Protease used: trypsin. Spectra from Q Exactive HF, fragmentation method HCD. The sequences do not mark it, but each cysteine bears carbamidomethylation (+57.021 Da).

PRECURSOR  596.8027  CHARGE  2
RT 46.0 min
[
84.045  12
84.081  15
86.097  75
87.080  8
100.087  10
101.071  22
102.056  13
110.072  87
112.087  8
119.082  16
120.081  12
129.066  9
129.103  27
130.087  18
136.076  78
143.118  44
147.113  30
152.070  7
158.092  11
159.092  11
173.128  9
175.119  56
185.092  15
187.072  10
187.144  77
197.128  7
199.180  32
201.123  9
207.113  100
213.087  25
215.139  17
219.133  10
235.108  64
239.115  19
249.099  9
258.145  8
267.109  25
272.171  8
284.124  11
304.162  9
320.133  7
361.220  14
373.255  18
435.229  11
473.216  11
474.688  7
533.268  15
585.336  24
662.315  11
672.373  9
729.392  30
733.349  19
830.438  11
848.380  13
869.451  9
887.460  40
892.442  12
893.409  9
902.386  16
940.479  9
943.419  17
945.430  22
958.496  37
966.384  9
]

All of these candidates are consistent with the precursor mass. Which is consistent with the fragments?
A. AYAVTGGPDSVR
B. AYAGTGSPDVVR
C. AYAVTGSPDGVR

Answer: B, AYAGTGSPDVVR. How many b and y ions does each candidate match? 5 for A, 9 for B and 4 for C.

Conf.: 99%
Fragment assignments:
175.119,y1
373.255,y3
585.336,y5
672.373,y6
729.392,y7
830.438,y8
887.460,y9
958.496,y10
235.108,b2
158.092,y1-NH3
869.451,y9-H2O
435.229,y9-H2O^2
940.479,y10-H2O
207.113,a2
112.087,imm R-NH3
136.076,imm Y